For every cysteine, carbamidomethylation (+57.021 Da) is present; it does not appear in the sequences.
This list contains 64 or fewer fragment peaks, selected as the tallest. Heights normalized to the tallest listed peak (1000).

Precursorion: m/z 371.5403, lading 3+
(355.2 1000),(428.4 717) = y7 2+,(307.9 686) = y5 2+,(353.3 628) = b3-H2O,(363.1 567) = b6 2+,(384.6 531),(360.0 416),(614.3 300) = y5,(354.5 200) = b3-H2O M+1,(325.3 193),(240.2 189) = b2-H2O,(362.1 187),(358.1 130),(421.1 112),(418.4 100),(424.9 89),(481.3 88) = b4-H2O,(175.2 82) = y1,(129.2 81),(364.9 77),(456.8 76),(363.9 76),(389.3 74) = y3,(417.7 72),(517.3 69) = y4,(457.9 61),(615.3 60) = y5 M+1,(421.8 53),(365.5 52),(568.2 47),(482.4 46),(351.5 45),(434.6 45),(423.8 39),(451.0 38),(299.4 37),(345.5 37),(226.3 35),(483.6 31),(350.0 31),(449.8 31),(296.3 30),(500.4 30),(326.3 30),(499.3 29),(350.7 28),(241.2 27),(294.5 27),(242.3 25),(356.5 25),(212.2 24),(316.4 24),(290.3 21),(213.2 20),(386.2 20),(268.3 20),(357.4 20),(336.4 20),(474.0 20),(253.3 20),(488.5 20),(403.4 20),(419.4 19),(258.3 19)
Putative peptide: EQIKPQVDR (98%)

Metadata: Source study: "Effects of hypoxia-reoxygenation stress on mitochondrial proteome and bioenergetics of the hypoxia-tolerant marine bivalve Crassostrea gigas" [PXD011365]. The analysed material came from Magallana gigas. Conditions of this sample: material: gill mitochondria; extract: phosphoprotein-enriched mitochondrial proteins. The peptides come from proteins digested with trypsin. The fragment scans are low resolution (about ±0.5 m/z).